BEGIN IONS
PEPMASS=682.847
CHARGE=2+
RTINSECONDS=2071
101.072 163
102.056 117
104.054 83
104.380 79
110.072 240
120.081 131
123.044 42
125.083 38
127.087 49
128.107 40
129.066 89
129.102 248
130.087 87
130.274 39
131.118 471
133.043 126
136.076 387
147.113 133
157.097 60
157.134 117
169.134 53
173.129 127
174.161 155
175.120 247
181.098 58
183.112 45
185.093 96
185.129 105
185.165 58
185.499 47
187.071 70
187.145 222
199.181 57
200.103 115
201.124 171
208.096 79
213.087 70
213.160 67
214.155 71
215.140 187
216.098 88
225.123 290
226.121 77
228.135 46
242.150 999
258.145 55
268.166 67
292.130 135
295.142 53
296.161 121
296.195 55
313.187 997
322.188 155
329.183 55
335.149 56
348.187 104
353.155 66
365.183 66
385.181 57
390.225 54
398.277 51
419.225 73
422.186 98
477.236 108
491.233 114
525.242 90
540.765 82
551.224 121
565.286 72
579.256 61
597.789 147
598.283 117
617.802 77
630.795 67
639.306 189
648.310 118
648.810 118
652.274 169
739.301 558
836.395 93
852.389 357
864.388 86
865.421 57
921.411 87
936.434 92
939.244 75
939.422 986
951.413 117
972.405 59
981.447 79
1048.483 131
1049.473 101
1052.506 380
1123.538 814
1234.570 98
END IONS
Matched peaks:
101.072	Imm-Q
102.056	Imm-E
133.043	Imm-C(cam)
157.134	int AL-CO
173.129	int LS-CO
175.120	y1
183.112	int LS-H2O
185.129	int AL
200.103	int QA
201.124	int LS
214.155	a2
225.123	b2-NH3
242.150	b2
296.161	b3-NH3
313.187	b3
335.149	y2
422.186	y3
551.224	y4
652.274	y5
739.301	y6
852.389	y7
921.411	y8-H2O
939.422	y8
1052.506	y9
1123.538	y10
1234.570	y11-NH3
Hits:
#1 LQALSLSTESC[+57.0215]R (99%)
Mods: carbamidomethylation on C11
Formula: C55H97N17O21S
Backbone bonds with an ion: 10 of 11
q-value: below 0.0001
Observed mass: 1363.679 Da
Order not fixed by the main ion series: L1-Q2

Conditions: Digestion was done with trypsin. The fragments were produced by HCD.